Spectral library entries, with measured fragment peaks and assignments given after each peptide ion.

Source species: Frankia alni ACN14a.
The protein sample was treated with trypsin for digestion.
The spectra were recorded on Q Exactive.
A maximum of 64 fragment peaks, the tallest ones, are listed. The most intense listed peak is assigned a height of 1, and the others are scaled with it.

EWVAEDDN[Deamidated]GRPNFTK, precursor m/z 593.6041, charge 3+
129.102:0.201 "y(1)-H2O+"
130.065:0.359
130.087:0.144 "y(1)-NH3+"
132.081:0.109
143.118:0.186 "int VA-CO"
147.113:0.220 "y(1)+"
155.082:0.103
157.061:0.331
170.060:0.066
171.113:0.246 "int VA"
171.149:0.066
173.092:0.290 "int AE-CO"
175.119:0.061
187.088:0.119
201.087:0.351 "int AE"
248.160:0.225 "y(2)+"
270.124:0.399
272.169:0.082
280.107:0.136
285.009:0.080
288.134:0.470 "a(2)+"
297.086:0.068
298.118:0.481 "b(2)-H2O+"
316.129:0.182 "b(2)+"
333.187:0.080
355.070:0.275
369.193:0.101
397.187:0.197 "b(3)-H2O+"
404.226:0.231
410.228:0.381 "y(7)++"
467.741:0.307 "y(8)++"
510.229:0.096
525.256:0.241 "y(9)++"
530.757:0.109
533.269:0.309
546.167:0.076
566.293:0.078
582.769:0.310 "y(10)++"
604.305:0.687
606.326:0.146 "y(5)+"
638.283:0.192 "y(11)-H2O++"
647.288:0.424 "y(11)++"
665.299:0.064
673.803:0.059 "y(12)-H2O++"
674.300:0.090 "y(12)-NH3++"
682.807:1.000 "y(12)++"
689.344:0.059
703.374:0.163
732.344:0.280 "y(13)++"
736.322:0.074
804.419:0.093
807.369:0.074
819.445:0.361 "y(7)+"
835.396:0.120
906.435:0.157
934.476:0.255 "y(8)+"
977.469:0.199
1049.502:0.103 "y(9)+"
1060.510:0.316
1078.505:0.093
1117.455:0.066
1147.502:0.077 "y(10)-NH3+"
1164.530:0.236 "y(10)+"
1293.570:0.073 "y(11)+"
Est. probability: 0.99

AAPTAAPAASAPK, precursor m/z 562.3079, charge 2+
84.081:0.049 "imm K-NH3"
86.097:0.463
102.055:0.151
110.072:0.144
112.087:0.096
115.087:0.187 "a(2)+"
129.102:0.144 "y(1)-H2O+"
130.050:0.083
142.122:0.050
143.082:0.141 "b(2)+"
147.113:0.109 "y(1)+"
169.097:0.047
171.113:0.509
173.092:0.050
175.119:0.289
181.097:0.194
187.144:0.236
197.128:0.047
199.108:0.697
201.087:0.048
215.139:0.343
240.134:0.089 "b(3)+"
241.082:0.225
244.166:0.297 "y(2)+"
252.133:0.355 "int APT-H2O"
259.093:0.087
270.145:0.397 "int APT"
288.203:0.171
313.187:0.133 "a(4)+"
321.185:0.135 "y(7)++"
323.170:0.048 "b(4)-H2O+"
330.129:0.112
341.181:0.361 "b(4)+"
380.192:0.116
394.208:0.051 "b(5)-H2O+"
398.207:0.151
402.234:0.054 "y(4)+"
413.563:0.182
413.897:0.049
451.229:0.051
455.204:0.121
491.270:0.646 "y(11)++"
555.954:0.086
569.231:0.097
592.302:0.124
640.270:0.096
641.361:1.000 "y(7)+"
652.297:0.080
663.340:0.109
664.345:0.145
698.338:0.147
699.369:0.079
711.307:0.133
712.404:0.344 "y(8)+"
755.380:0.100
776.879:0.121
780.354:0.054
783.434:0.750 "y(9)+"
793.382:0.080
812.358:0.093
884.482:0.511 "y(10)+"
894.464:0.184
909.407:0.118
981.539:0.047 "y(11)+"
Est. probability: 0.99

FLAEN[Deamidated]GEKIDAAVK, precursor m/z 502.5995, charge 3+
110.072:0.042
119.082:0.040
120.081:1.000 "imm F"
129.103:0.200 "y(1)-H2O+"
130.087:0.132 "y(1)-NH3+"
136.076:0.106
142.123:0.053
143.118:0.260 "int AV-CO"
147.113:0.257 "y(1)+"
155.081:0.044
157.097:0.069
157.134:0.052 "int LA-CO"
159.113:0.674 "y(3)++"
167.056:0.053
171.113:0.050 "int AV"
173.093:0.132 "int AE-CO"
175.120:0.172
185.128:0.055 "int LA"
187.108:0.467
187.144:0.194
197.129:0.059
201.087:0.074 "int AE"
215.139:0.107
230.113:0.069
233.165:0.478 "a(2)+"
244.093:0.039
246.181:0.076 "y(2)+"
249.161:0.048
261.160:0.097 "b(2)+"
299.062:0.136
317.218:0.040 "y(3)+"
333.189:0.042
385.240:0.040
385.742:0.062
388.259:0.081 "y(4)+"
415.036:0.055
427.261:0.091
446.273:0.188
465.766:0.135 "y(9)++"
523.281:0.211 "y(10)++"
529.307:0.091
557.379:0.106
558.382:0.194
561.299:0.179
578.799:0.058 "y(11)-H2O++"
587.801:0.078 "y(11)++"
610.835:0.068
616.368:0.048 "y(6)+"
623.320:0.197 "y(12)++"
646.375:0.043
660.352:0.069
667.372:0.038
667.877:0.050
680.360:0.039
685.434:0.044
686.445:0.091
687.445:0.114
717.389:0.455
744.465:0.044 "y(7)+"
787.490:0.159
788.489:0.298
816.458:0.347
889.539:0.132
1045.550:0.103 "y(10)+"
Est. probability: 0.99